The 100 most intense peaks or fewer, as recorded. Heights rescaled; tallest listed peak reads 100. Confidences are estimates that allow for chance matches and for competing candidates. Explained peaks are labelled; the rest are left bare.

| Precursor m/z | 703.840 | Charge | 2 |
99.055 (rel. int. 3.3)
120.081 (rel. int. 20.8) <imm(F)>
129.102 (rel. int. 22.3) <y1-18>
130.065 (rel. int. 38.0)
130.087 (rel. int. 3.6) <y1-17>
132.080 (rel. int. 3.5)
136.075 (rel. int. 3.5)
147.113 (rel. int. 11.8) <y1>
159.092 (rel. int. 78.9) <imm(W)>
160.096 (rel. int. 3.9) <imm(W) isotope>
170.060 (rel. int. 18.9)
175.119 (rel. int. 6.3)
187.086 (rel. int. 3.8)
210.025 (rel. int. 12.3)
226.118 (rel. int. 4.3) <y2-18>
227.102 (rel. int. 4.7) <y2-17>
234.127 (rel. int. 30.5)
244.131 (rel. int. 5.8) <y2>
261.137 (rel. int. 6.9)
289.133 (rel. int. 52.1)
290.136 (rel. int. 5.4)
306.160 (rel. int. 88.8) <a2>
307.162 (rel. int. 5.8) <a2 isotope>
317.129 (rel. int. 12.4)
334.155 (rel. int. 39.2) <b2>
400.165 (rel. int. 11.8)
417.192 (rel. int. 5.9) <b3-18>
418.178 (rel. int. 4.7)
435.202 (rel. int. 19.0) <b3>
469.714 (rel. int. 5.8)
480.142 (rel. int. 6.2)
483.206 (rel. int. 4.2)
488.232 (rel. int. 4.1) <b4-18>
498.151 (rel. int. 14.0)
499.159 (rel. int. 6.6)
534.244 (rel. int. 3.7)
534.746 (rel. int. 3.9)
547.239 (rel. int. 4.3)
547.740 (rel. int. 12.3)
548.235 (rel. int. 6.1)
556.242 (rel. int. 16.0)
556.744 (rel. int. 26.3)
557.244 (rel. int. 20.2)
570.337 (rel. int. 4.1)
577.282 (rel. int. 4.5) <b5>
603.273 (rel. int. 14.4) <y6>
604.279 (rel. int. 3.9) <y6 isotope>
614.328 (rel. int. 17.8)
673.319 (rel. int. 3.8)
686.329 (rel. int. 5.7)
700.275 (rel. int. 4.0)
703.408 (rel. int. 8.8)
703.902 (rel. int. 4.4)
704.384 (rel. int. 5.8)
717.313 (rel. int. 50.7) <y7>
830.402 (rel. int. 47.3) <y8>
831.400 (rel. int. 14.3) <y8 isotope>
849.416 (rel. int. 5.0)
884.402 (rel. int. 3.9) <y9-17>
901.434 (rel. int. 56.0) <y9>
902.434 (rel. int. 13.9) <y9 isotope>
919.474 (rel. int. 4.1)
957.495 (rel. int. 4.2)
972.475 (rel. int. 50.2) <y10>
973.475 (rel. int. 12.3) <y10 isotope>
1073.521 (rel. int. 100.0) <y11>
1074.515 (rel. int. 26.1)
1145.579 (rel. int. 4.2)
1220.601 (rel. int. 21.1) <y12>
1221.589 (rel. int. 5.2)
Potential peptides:
- WFTAALNNGSTN[-17.0265]K (65%)
- WFTAALNN[-17.0265]GSTNK (5%)
Too few site-determining ions to place the modification firmly.
Observed mass: 1405.665 Da

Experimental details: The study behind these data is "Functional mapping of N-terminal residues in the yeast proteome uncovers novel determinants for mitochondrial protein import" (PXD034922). Sample origin: Saccharomyces cerevisiae. Sample details: strain: BY4741; material: cells; genotype: ARD1-protein A tagged; treatment: bait Ard1p (NatA); extract: IgG affinity purification of translating ribosomes (sel-TRAP). Cleaved with trypsin. Run on Q Exactive, fragmented with HCD.